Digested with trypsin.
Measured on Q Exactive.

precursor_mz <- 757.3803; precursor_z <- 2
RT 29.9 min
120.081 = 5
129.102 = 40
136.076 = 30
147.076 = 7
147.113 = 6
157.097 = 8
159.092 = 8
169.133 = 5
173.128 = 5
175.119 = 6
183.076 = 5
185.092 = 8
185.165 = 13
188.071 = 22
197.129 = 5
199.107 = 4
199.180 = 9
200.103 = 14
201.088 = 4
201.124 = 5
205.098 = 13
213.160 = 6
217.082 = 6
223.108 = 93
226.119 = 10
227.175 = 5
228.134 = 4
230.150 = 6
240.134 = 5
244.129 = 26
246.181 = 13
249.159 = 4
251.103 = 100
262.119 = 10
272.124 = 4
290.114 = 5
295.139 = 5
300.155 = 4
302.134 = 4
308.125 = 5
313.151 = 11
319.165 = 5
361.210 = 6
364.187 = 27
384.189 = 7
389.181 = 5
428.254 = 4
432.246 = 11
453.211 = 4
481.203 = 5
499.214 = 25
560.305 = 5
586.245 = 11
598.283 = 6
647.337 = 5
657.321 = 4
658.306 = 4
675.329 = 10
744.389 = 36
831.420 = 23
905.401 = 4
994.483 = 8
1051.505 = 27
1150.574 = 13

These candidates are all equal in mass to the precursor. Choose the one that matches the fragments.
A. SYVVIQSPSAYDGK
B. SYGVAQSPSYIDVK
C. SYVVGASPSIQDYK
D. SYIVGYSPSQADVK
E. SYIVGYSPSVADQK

D (SYIVGYSPSQADVK). Matching b and y ions: 3 for A, 5 for B, 2 for C, 13 for D and 10 for E.

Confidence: confident
Labelled peaks: y1 +K = 147.113; y2 +V = 246.181; y3 +D = 361.210; y4 +A = 432.246; y5 +Q = 560.305; y6 +S = 647.337; y7 +P = 744.389; y8 +S = 831.420; y9 +Y = 994.483; y10 +G = 1051.505; y11 +V = 1150.574; b2 +SY = 251.103; b3 +I = 364.187; y1-H2O = 129.102; a2 = 223.108; VG internal = 157.097; SP internal = 185.092; IV-CO internal = 185.165; QA internal = 200.103; IV internal = 213.160; SPS internal = 272.124; GYS-H2O internal = 290.114; PSQ-H2O internal = 295.139; GYS internal = 308.125; PSQ internal = 313.151; PSQA internal = 384.189; PSQAD internal = 499.214; PSQADV internal = 598.283; Y immonium = 136.076